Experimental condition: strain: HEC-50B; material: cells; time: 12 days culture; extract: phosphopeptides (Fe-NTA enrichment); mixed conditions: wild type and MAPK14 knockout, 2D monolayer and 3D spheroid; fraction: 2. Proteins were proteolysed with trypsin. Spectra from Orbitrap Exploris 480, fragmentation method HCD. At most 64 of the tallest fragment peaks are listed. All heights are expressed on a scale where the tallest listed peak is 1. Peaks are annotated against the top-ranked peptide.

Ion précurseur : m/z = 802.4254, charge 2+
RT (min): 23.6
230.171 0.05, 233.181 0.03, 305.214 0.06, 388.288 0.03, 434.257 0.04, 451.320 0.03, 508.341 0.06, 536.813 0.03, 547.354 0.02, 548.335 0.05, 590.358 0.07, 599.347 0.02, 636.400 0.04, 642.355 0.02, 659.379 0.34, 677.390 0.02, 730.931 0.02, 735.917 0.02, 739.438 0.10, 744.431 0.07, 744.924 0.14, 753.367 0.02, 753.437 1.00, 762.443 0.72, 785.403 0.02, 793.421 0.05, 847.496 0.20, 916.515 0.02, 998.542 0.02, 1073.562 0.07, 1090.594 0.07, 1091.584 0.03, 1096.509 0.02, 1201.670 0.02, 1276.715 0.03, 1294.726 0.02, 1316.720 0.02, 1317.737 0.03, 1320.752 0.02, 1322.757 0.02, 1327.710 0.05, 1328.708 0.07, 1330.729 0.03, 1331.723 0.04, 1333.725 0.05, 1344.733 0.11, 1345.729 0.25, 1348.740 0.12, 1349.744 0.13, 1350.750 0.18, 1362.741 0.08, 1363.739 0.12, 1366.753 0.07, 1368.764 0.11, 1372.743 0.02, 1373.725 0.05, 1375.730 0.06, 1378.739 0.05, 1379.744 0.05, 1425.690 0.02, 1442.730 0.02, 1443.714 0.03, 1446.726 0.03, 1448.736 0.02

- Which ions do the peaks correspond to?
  [(305.214, "cleaved tag"), (434.257, "b1"), (451.320, "y1"), (508.341, "y2"), (536.813, "y7-H3PO4^2+"), (590.358, "b2"), (636.400, "y3"), (659.379, "b3-H3PO4"), (753.437, "precursor-H3PO4^2+"), (793.421, "precursor-H2O^2+"), (847.496, "y5"), (916.515, "y6-H3PO4"), (998.542, "b6-H3PO4"), (1096.509, "b6")]

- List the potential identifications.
  [TMTpro]-ERS[Phospho]PNQGK[TMTpro] (99%)